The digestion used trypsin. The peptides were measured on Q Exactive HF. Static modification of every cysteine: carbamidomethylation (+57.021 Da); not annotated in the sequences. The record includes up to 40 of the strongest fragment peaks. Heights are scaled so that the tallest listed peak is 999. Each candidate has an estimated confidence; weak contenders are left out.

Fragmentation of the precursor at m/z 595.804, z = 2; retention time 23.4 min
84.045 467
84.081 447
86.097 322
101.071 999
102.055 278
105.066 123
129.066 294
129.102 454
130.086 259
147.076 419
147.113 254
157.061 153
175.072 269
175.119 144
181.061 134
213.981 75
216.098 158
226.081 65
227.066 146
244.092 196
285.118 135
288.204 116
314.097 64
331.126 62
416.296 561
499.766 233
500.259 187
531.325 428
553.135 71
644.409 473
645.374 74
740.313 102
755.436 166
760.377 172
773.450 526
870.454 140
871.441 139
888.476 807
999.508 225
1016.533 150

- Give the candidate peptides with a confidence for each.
  SSQDEIDRLK
Confidence: very high

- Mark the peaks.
  147.11,y1
416.30,y3
531.33,y4
644.41,y5
773.45,y6
888.48,y7
1016.53,y8
175.07,b2
129.10,y1-H2O
130.09,y1-NH3
755.44,y6-H2O
999.51,y8-NH3
499.77,y8-H2O^2
500.26,y8-NH3^2
157.06,b2-H2O
285.12,b3-H2O
147.08,a2
216.10,int SQ
244.09,int QD
331.13,int SQD
84.05,immonium E-H2O
84.08,immonium K-NH3
86.10,immonium L/I
101.07,immonium Q
102.06,immonium E

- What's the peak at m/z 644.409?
  That's y5 at m/z 644.409, in other words the last 5 residues (IDRLK), charge 1+.

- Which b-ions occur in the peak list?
  b2.

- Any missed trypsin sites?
  1 missed: after R8.

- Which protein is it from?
  Colicin import membrane protein (SAMN04488557_4039, A0A1I7NWH4, Hyphomicrobium facile), residues 71 to 80.